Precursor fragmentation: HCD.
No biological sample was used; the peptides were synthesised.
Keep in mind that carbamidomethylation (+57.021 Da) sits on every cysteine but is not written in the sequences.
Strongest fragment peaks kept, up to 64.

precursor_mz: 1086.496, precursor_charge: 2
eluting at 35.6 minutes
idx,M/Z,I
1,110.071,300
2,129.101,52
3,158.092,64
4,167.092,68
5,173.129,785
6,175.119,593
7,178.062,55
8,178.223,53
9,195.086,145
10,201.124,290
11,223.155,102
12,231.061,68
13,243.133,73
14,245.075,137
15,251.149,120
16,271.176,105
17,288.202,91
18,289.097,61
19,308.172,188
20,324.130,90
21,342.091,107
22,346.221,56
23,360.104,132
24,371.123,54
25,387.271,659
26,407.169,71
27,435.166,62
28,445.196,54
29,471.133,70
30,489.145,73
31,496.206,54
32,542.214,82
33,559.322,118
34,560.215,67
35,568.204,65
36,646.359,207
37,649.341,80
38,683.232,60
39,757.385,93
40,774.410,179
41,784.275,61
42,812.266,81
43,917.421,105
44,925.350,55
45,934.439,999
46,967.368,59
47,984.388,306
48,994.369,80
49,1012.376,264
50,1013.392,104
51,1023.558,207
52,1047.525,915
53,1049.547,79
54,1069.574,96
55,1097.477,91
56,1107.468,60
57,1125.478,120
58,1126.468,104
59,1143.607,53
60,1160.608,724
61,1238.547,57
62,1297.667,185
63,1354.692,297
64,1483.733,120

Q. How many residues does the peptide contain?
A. 19 residues in total.

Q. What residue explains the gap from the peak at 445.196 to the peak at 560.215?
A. The interval measures 115.019 and matches aspartate (D), residue mass 115.027.

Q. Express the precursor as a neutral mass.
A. 2170.977 Da [(m/z − 1.00728) × 2].

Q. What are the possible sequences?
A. {"SIEDDEEGHLICQSGDVLR": "99%"}

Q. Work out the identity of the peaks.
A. 110.071: immonium H | 158.092: y(1)-NH3 | 167.092: int GH-CO | 173.129: a(2) | 175.119: y(1) | 195.086: int GH | 201.124: b(2) | 223.155: int HL-CO | 231.061: int DD | 243.133: int IE | 245.075: int ED | 251.149: int HL | 271.176: y(2)-NH3 | 288.202: y(2) | 289.097: int CQ | 308.172: int GHL | 324.130: int EGH | 342.091: int EDD-H2O | 360.104: int EDD | 387.271: y(3) | 445.196: b(4) | 489.145: int EDDE | 542.214: b(5)-H2O | 559.322: y(5) | 560.215: b(5) | 646.359: y(6) | 649.341: y(11)²⁺ | 757.385: y(7)-NH3 | 774.410: y(7) | 917.421: y(8)-NH3 | 934.439: y(8) | 984.388: a(9) | 994.369: b(9)-H2O | 1012.376: b(9) | 1047.525: y(9) | 1097.477: a(10) | 1107.468: b(10)-H2O | 1125.478: b(10) | 1160.608: y(10) | 1238.547: b(11) | 1297.667: y(11) | 1354.692: y(12) | 1483.733: y(13)

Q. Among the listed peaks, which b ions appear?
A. b2, b4, b5, b9, b10 and b11.

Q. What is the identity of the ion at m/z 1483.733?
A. The peak at m/z 1483.733 is the ion y(13), which here means the last 13 residues (EGHLICQSGDVLR), charge 1+.

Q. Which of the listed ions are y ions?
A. y1, y2, y3, y5, y6, y7, y8, y9, y10, y11, y12 and y13.